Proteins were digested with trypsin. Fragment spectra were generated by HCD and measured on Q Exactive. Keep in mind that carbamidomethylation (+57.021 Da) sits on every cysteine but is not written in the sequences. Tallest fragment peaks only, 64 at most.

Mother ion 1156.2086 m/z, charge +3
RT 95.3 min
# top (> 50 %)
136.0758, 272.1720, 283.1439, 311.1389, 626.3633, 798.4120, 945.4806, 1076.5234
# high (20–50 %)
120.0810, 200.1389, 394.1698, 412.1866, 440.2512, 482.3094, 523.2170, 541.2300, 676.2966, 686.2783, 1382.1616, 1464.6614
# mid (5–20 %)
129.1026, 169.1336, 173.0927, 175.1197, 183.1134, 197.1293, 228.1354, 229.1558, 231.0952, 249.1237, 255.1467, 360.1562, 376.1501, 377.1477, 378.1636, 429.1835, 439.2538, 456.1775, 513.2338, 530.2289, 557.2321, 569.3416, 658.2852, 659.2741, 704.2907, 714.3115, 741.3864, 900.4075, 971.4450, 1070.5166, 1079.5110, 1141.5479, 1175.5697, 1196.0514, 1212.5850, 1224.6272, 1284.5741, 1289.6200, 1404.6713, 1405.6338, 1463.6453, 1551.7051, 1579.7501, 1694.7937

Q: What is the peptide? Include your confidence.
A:
#1 YFTEYPVLECDKEVAAFDNVMFGDGSPLPR - firm, 99%

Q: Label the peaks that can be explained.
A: {"120.0810": "Imm-F", "136.0758": "Imm-Y", "169.1336": "internal PV-CO", "175.1197": "y1", "197.1293": "internal PV", "249.1237": "internal FT", "255.1467": "y2-NH3", "272.1720": "y2", "283.1439": "a2", "311.1389": "b2", "360.1562": "internal FTE-H2O", "377.1477": "internal FDN", "378.1636": "internal FTE", "412.1866": "b3", "439.2538": "internal PVLE", "482.3094": "y4", "513.2338": "a4", "523.2170": "b4-H2O", "541.2300": "b4", "569.3416": "y5", "626.3633": "y6", "676.2966": "a5", "686.2783": "b5-H2O", "704.2907": "b5", "714.3115": "internal PVLECD", "741.3864": "y7", "798.4120": "y8", "900.4075": "b7", "945.4806": "y9", "1076.5234": "y10", "1196.0514": "b20++", "1284.5741": "b10-H2O", "1289.6200": "y12", "1382.1616": "y25++", "1404.6713": "y13"}

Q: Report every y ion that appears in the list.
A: y1, y2, y4, y5, y6, y7, y8, y9, y10, y12, y13 and y25.

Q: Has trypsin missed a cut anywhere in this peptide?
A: Cleavage was missed after K12, for a total of 1.